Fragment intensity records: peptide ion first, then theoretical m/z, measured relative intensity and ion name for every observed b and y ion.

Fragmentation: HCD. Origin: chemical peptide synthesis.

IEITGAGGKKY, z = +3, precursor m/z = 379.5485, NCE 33
```
MZ 182.081 abundance 16 id y1+;
MZ 243.134 abundance 50 id b2+;
MZ 248.150 abundance 2 id y4++;
MZ 276.661 abundance 9 id y5++;
MZ 310.176 abundance 44 id y2+;
MZ 312.179 abundance 13 id y6++;
MZ 340.690 abundance 23 id y7++;
MZ 391.214 abundance 39 id y8++;
MZ 438.271 abundance 11 id y3+;
MZ 447.756 abundance 6 id y9++;
MZ 495.293 abundance 12 id y4+;
MZ 512.277 abundance 3 id y10++;
MZ 514.287 abundance 3 id b5+;
MZ 552.314 abundance 58 id y5+;
MZ 623.351 abundance 30 id y6+;
MZ 680.373 abundance 84 id y7+;
MZ 781.420 abundance 100 id y8+
```

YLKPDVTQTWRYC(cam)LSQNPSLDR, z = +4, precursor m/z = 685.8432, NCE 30
```
MZ 175.119 abundance 20 id y1+;
MZ 277.155 abundance 12 id b2+;
MZ 290.146 abundance 4 id y2+;
MZ 294.161 abundance 42 id y5++;
MZ 351.182 abundance 4 id y6++;
MZ 403.230 abundance 9 id y3+;
MZ 473.256 abundance 4 id b8++;
MZ 490.262 abundance 20 id y4+;
MZ 565.607 abundance 4 id y13+++;
MZ 571.280 abundance 4 id b13+++;
MZ 587.315 abundance 100 id y5+;
MZ 637.986 abundance 3 id b15+++;
MZ 680.672 abundance 11 id b16+++;
MZ 694.870 abundance 4 id b11++;
MZ 701.358 abundance 36 id y6+;
MZ 716.398 abundance 9 id b6+;
MZ 829.416 abundance 7 id y7+;
MZ 847.907 abundance 9 id y13++;
MZ 856.417 abundance 15 id b13++;
MZ 898.431 abundance 10 id y14++;
MZ 912.959 abundance 12 id b14++;
MZ 916.448 abundance 6 id y8+;
MZ 956.475 abundance 10 id b15++;
MZ 1020.504 abundance 6 id b16++
```

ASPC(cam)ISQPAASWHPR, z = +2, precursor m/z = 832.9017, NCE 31
```
MZ 159.076 abundance 1 id b2+;
MZ 175.119 abundance 1 id y1+;
MZ 272.172 abundance 17 id y2+;
MZ 409.231 abundance 8 id y3+;
MZ 416.160 abundance 6 id b4+;
MZ 461.238 abundance 2 id y8++;
MZ 529.244 abundance 5 id b5+;
MZ 595.310 abundance 3 id y4+;
MZ 616.276 abundance 2 id b6+;
MZ 625.325 abundance 1 id y11++;
MZ 682.342 abundance 8 id y5+;
MZ 705.341 abundance 3 id y12++;
MZ 744.334 abundance 2 id b7+;
MZ 753.379 abundance 5 id y6+;
MZ 753.867 abundance 36 id y13++;
MZ 797.383 abundance 2 id y14++;
MZ 824.416 abundance 4 id y7+;
MZ 921.469 abundance 100 id y8+;
MZ 1049.528 abundance 14 id y9+;
MZ 1136.560 abundance 46 id y10+;
MZ 1249.644 abundance 14 id y11+;
MZ 1393.632 abundance 1 id b13+;
MZ 1409.674 abundance 3 id y12+;
MZ 1506.727 abundance 2 id y13+
```

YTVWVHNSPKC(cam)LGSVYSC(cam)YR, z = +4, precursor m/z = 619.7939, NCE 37
```
MZ 175.119 abundance 38 id y1+;
MZ 265.118 abundance 24 id b2+;
MZ 338.182 abundance 14 id y2+;
MZ 364.187 abundance 8 id b3+;
MZ 498.213 abundance 23 id y3+;
MZ 550.266 abundance 8 id b4+;
MZ 585.245 abundance 100 id y4+;
MZ 745.350 abundance 12 id y12++;
MZ 748.308 abundance 85 id y5+;
MZ 847.377 abundance 14 id y6+;
MZ 991.430 abundance 33 id y8+;
MZ 1104.514 abundance 13 id y9+;
MZ 1264.545 abundance 9 id y10+
```

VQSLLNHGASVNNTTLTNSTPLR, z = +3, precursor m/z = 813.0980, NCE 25
```
MZ 175.119 abundance 7 id y1+;
MZ 228.134 abundance 37 id b2+;
MZ 315.166 abundance 9 id b3+;
MZ 385.256 abundance 33 id y3+;
MZ 394.717 abundance 3 id y7++;
MZ 428.250 abundance 3 id b4+;
MZ 451.259 abundance 2 id y8++;
MZ 460.751 abundance 2 id b9++;
MZ 486.303 abundance 18 id y4+;
MZ 501.783 abundance 3 id y9++;
MZ 504.267 abundance 4 id b10++;
MZ 541.334 abundance 2 id b5+;
MZ 573.336 abundance 24 id y5+;
MZ 609.328 abundance 2 id y11++;
MZ 610.823 abundance 9 id b12++;
MZ 655.377 abundance 2 id b6+;
MZ 666.349 abundance 2 id y12++;
MZ 667.844 abundance 15 id b13++;
MZ 687.378 abundance 52 id y6+;
MZ 718.368 abundance 26 id b14++;
MZ 759.400 abundance 2 id y14++;
MZ 768.892 abundance 8 id b15++;
MZ 788.426 abundance 100 id y7+;
MZ 792.436 abundance 8 id b7+;
MZ 794.918 abundance 2 id y15++;
MZ 825.434 abundance 4 id b16++;
MZ 849.458 abundance 3 id b8+;
MZ 875.958 abundance 4 id b17++;
MZ 891.958 abundance 3 id y17++;
MZ 901.510 abundance 57 id y8+;
MZ 920.495 abundance 13 id b9+;
MZ 948.980 abundance 3 id y18++;
MZ 976.495 abundance 3 id b19++;
MZ 1002.558 abundance 60 id y9+;
MZ 1005.522 abundance 4 id y19++;
MZ 1007.527 abundance 9 id b10+;
MZ 1062.064 abundance 3 id y20++;
MZ 1103.605 abundance 17 id y10+;
MZ 1105.580 abundance 35 id y21++;
MZ 1106.595 abundance 37 id b11+;
MZ 1217.648 abundance 10 id y11+;
MZ 1220.638 abundance 11 id b12+;
MZ 1331.691 abundance 8 id y12+;
MZ 1334.681 abundance 7 id b13+;
MZ 1435.729 abundance 3 id b14+
```

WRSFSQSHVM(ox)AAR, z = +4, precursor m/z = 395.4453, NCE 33
```
MZ 175.119 abundance 100 id y1+;
MZ 234.123 abundance 22 id y6+++;
MZ 246.156 abundance 19 id y2+;
MZ 282.152 abundance 8 id y5++;
MZ 317.193 abundance 64 id y3+;
MZ 343.188 abundance 30 id b2+;
MZ 350.682 abundance 52 id y6++;
MZ 394.198 abundance 71 id y7++;
MZ 430.220 abundance 45 id b3+;
MZ 458.227 abundance 5 id y8++;
MZ 464.229 abundance 81 id y4+;
MZ 464.898 abundance 43 id y12+++;
MZ 501.743 abundance 29 id y9++;
MZ 563.297 abundance 69 id y5+;
MZ 577.288 abundance 34 id b4+;
MZ 664.320 abundance 9 id b5+;
MZ 700.356 abundance 14 id y6+;
MZ 787.388 abundance 19 id y7+
```

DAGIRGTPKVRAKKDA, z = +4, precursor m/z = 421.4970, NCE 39
```
MZ 187.071 abundance 46 id b2+;
MZ 205.082 abundance 42 id y2+;
MZ 244.093 abundance 4 id b3+;
MZ 333.177 abundance 13 id y3+;
MZ 338.214 abundance 6 id y9+++;
MZ 344.709 abundance 1 id y6++;
MZ 394.243 abundance 10 id y7++;
MZ 408.239 abundance 4 id b12+++;
MZ 442.937 abundance 5 id y12+++;
MZ 458.290 abundance 21 id y8++;
MZ 480.632 abundance 8 id y13+++;
MZ 493.635 abundance 36 id b14+++;
MZ 499.639 abundance 100 id y14+++;
MZ 506.817 abundance 31 id y9++;
MZ 523.318 abundance 25 id y15+++;
MZ 531.978 abundance 3 id b15+++;
MZ 532.309 abundance 8 id y5+;
MZ 585.851 abundance 4 id y11++;
MZ 688.410 abundance 5 id y6+;
MZ 739.949 abundance 2 id b14++;
MZ 748.955 abundance 3 id y14++;
MZ 787.478 abundance 10 id y7+;
MZ 915.573 abundance 6 id y8+;
MZ 1012.626 abundance 3 id y9+
```

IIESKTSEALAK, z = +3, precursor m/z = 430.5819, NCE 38
```
MZ 147.113 abundance 100 id y1+;
MZ 218.150 abundance 95 id y2+;
MZ 227.175 abundance 18 id b2+;
MZ 331.234 abundance 22 id y3+;
MZ 402.271 abundance 28 id y4+;
MZ 531.314 abundance 8 id y5+;
MZ 618.346 abundance 50 id y6+;
MZ 719.393 abundance 99 id y7+;
MZ 934.520 abundance 18 id y9+
```

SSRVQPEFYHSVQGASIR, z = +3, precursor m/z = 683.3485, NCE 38
```
MZ 175.071 abundance 3 id b2+;
MZ 175.119 abundance 28 id y1+;
MZ 279.653 abundance 5 id b5++;
MZ 288.203 abundance 2 id y2+;
MZ 328.180 abundance 8 id b6++;
MZ 331.172 abundance 8 id b3+;
MZ 375.235 abundance 4 id y3+;
MZ 392.701 abundance 10 id b7++;
MZ 430.241 abundance 5 id b4+;
MZ 446.272 abundance 3 id y4+;
MZ 466.235 abundance 9 id b8++;
MZ 477.759 abundance 15 id y9++;
MZ 503.294 abundance 26 id y5+;
MZ 558.299 abundance 34 id b5+;
MZ 559.291 abundance 9 id y10++;
MZ 616.296 abundance 13 id b10++;
MZ 631.352 abundance 38 id y6+;
MZ 632.825 abundance 1 id y11++;
MZ 655.352 abundance 2 id b6+;
MZ 659.812 abundance 14 id b11++;
MZ 709.347 abundance 1 id b12++;
MZ 730.421 abundance 41 id y7+;
MZ 745.873 abundance 1 id y13++;
MZ 773.376 abundance 3 id b13++;
MZ 784.395 abundance 55 id b7+;
MZ 801.887 abundance 5 id b14++;
MZ 817.453 abundance 100 id y8+;
MZ 931.463 abundance 47 id b8+;
MZ 937.487 abundance 5 id y16++;
MZ 954.512 abundance 32 id y9+;
MZ 1094.526 abundance 47 id b9+;
MZ 1117.575 abundance 8 id y10+;
MZ 1264.643 abundance 1 id y11+
```

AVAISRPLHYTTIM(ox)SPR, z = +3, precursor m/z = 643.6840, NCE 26
```
MZ 171.113 abundance 20 id b2+;
MZ 175.119 abundance 3 id y1+;
MZ 242.150 abundance 10 id b3+;
MZ 272.172 abundance 1 id y2+;
MZ 355.234 abundance 1 id b4+;
MZ 359.204 abundance 2 id y3+;
MZ 473.285 abundance 23 id b9++;
MZ 492.745 abundance 2 id y8++;
MZ 506.239 abundance 4 id y4+;
MZ 554.817 abundance 11 id b10++;
MZ 561.274 abundance 6 id y9++;
MZ 598.367 abundance 2 id b6+;
MZ 605.341 abundance 6 id b11++;
MZ 619.323 abundance 4 id y5+;
MZ 655.864 abundance 2 id b12++;
MZ 666.342 abundance 2 id y11++;
MZ 712.406 abundance 1 id b13++;
MZ 720.371 abundance 11 id y6+;
MZ 744.393 abundance 4 id y12++;
MZ 785.924 abundance 1 id b14++;
MZ 787.909 abundance 21 id y13++;
MZ 808.504 abundance 9 id b8+;
MZ 821.419 abundance 18 id y7+;
MZ 844.451 abundance 26 id y14++;
MZ 879.970 abundance 100 id y15++;
MZ 929.504 abundance 2 id y16++;
MZ 945.563 abundance 7 id b9+;
MZ 984.482 abundance 12 id y8+;
MZ 1121.541 abundance 1 id y9+
```

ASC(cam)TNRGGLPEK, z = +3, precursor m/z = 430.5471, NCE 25
```
MZ 147.113 abundance 9 id y1+;
MZ 159.076 abundance 16 id b2+;
MZ 373.208 abundance 12 id y3+;
MZ 435.743 abundance 5 id y8++;
MZ 486.267 abundance 34 id y9++;
MZ 566.282 abundance 100 id y10++;
MZ 600.335 abundance 2 id y6+;
MZ 609.798 abundance 57 id y11++;
MZ 917.426 abundance 1 id b9+
```

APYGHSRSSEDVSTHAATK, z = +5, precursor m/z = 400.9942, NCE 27
```
MZ 147.113 abundance 29 id y1+;
MZ 169.097 abundance 16 id b2+;
MZ 248.160 abundance 19 id y2+;
MZ 264.150 abundance 56 id y5++;
MZ 314.674 abundance 18 id y6++;
MZ 319.198 abundance 25 id y3+;
MZ 358.190 abundance 68 id y7++;
MZ 390.235 abundance 65 id y4+;
MZ 407.725 abundance 34 id y8++;
MZ 465.238 abundance 20 id y9++;
MZ 472.223 abundance 19 id b9++;
MZ 492.574 abundance 17 id y14+++;
MZ 527.294 abundance 40 id y5+;
MZ 537.910 abundance 22 id b15+++;
MZ 538.261 abundance 45 id y15+++;
MZ 557.268 abundance 100 id y16+++;
MZ 561.589 abundance 22 id b16+++;
MZ 594.257 abundance 64 id b11++;
MZ 611.622 abundance 80 id y17+++;
MZ 715.373 abundance 37 id y7+;
MZ 738.358 abundance 16 id y14++
```

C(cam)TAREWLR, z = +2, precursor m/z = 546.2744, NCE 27
```
MZ 175.119 abundance 100 id y1+;
MZ 262.086 abundance 12 id b2+;
MZ 288.203 abundance 6 id y2+;
MZ 402.677 abundance 10 id b6++;
MZ 459.219 abundance 4 id b7++;
MZ 474.282 abundance 32 id y3+;
MZ 489.224 abundance 12 id b4+;
MZ 603.325 abundance 17 id y4+;
MZ 618.266 abundance 28 id b5+;
MZ 804.346 abundance 29 id b6+;
MZ 917.430 abundance 74 id b7+
```

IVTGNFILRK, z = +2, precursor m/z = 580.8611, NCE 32
```
MZ 147.113 abundance 23 id y1+;
MZ 213.160 abundance 34 id b2+;
MZ 303.214 abundance 7 id y2+;
MZ 314.207 abundance 3 id b3+;
MZ 371.229 abundance 4 id b4+;
MZ 395.750 abundance 3 id y6++;
MZ 416.298 abundance 3 id y3+;
MZ 474.785 abundance 35 id y8++;
MZ 524.319 abundance 16 id y9++;
MZ 529.382 abundance 9 id y4+;
MZ 676.450 abundance 8 id y5+;
MZ 790.493 abundance 8 id y6+;
MZ 847.515 abundance 24 id y7+;
MZ 948.562 abundance 100 id y8+;
MZ 1047.631 abundance 10 id y9+
```